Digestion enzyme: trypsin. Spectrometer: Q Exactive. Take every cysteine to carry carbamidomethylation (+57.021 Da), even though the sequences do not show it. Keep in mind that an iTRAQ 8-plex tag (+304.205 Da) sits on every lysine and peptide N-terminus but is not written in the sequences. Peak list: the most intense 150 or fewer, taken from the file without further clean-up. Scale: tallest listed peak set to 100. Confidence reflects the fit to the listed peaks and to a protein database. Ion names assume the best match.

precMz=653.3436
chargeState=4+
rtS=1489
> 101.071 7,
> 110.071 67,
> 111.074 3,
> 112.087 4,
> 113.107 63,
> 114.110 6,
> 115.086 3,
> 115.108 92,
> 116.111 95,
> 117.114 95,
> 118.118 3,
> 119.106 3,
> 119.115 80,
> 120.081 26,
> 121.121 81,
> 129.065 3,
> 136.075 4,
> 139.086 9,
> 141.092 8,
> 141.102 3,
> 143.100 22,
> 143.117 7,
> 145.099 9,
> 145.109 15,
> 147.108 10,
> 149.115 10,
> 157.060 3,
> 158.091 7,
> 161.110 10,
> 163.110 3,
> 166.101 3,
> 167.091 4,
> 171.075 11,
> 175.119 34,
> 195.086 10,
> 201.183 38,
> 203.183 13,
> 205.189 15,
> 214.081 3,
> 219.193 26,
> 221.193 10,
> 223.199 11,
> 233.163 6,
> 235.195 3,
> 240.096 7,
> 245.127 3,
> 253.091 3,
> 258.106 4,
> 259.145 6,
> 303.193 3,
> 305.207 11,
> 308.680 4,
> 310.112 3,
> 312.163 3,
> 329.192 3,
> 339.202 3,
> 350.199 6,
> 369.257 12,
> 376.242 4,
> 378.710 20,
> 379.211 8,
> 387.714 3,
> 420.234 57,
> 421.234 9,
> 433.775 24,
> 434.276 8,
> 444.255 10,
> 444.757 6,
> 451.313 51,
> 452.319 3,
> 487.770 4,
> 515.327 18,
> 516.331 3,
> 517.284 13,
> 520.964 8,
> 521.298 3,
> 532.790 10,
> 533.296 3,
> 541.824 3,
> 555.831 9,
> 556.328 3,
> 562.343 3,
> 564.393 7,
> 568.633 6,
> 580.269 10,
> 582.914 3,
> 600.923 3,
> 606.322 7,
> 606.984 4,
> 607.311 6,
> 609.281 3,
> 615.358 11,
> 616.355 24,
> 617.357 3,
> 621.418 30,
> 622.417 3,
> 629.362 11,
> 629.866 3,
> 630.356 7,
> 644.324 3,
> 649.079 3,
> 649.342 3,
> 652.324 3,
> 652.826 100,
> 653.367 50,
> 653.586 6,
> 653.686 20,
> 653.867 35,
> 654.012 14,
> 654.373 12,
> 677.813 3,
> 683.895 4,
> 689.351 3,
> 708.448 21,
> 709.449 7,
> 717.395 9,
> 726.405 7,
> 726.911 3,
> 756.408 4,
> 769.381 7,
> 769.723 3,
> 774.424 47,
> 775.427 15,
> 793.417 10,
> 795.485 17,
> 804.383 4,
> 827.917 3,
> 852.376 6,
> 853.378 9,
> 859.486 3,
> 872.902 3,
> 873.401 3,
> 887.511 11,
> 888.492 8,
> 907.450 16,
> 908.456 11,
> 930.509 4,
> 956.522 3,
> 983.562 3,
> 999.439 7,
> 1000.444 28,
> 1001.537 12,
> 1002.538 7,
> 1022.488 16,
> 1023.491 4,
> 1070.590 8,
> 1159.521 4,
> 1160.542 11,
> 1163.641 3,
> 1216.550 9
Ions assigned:
175.119 → y1
515.327 → y4
630.356 → y5
793.417 → y6
907.450 → y7
1022.488 → y8
1159.521 → y9
580.269 → y9^2+
1216.550 → y10
872.902 → y14^2+
369.257 → b1^2+
433.775 → b2^2+
555.831 → b4^2+
629.362 → b5^2+
726.405 → b7^2+
568.633 → b9^3+
158.091 → y1-17
717.395 → b7-18^2+
649.079 → p-17^4+
310.112 → int GHD
101.071 → Imm-Q
110.071 → Imm-H
112.087 → Imm-R-17
136.075 → Imm-Y
305.207 → whole tag
113.107 → tag reporter
114.110 → tag reporter
115.108 → tag reporter
116.111 → tag reporter
117.114 → tag reporter
118.118 → tag reporter
119.106 → tag reporter
119.115 → tag reporter
121.121 → tag reporter
111.074 → Imm-H 13C
434.276 → b2^2+ 13C
516.331 → y4 13C
556.328 → b4^2+ 13C
629.866 → b5^2+ 13C
726.911 → b7^2+ 13C
873.401 → y14^2+ 13C
908.456 → y7 13C
1023.491 → y8 13C
Leading candidate: KEPFFHGHDNYDQLVR
Estimated probability: 99%
Mods: only the fixed ones
Intensity explained: 43%
Cleavages seen: 12 of 15